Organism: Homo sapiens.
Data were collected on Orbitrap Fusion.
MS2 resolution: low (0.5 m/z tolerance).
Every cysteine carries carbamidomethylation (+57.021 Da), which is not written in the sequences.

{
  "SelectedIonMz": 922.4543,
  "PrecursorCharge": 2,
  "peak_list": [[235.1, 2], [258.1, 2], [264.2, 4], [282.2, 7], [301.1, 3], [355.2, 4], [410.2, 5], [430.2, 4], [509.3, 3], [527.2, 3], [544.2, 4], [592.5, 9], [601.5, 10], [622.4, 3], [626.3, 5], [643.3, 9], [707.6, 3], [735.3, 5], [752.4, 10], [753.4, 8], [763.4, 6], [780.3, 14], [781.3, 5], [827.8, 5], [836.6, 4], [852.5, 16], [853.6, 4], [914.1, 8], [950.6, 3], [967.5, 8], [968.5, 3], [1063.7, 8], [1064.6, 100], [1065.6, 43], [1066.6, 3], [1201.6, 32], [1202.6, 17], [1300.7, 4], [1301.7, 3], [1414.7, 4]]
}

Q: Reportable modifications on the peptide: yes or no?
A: Yes, this peptide carries a heavy SILAC label on R16.

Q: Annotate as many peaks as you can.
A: 282.2 = y(2)+ +PR(+10), 410.2 = y(3)+ +Q, 509.3 = y(4)+ +V, 622.4 = y(5)+ +L, 753.4 = y(6)+ +M, 852.5 = y(7)+ +V, 967.5 = y(8)+ +D, 1064.6 = y(9)+ +P, 1201.6 = y(10)+ +H, 601.5 = y(10)++, 1300.7 = y(11)+ +V, 1414.7 = y(12)+ +N, 836.6 = y(14)++ +QE, 301.1 = b(3)+ +GDQ, 430.2 = b(4)+ +E, 544.2 = b(5)+ +N, 643.3 = b(6)+ +V, 780.3 = b(7)+ +H, 264.2 = y(2)-H2O+, 735.3 = y(6)-H2O+, 950.6 = y(8)-NH3+, 592.5 = y(10)-H2O++, 527.2 = b(5)-NH3+, 626.3 = b(6)-NH3+, 752.4 = a(7)+, 781.3 = b(7)+ iso1, 853.6 = y(7)+ iso1, 968.5 = y(8)+ iso1, 1065.6 = y(9)+ iso1, 1202.6 = y(10)+ iso1, 1301.7 = y(11)+ iso1

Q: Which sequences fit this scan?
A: GDQENVHPDVMLVQPR(+10)
Match probability: 99%

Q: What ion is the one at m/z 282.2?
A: The ion at m/z 282.2 is y(2)+, corresponding to the last 2 residues (PR), charge 1+.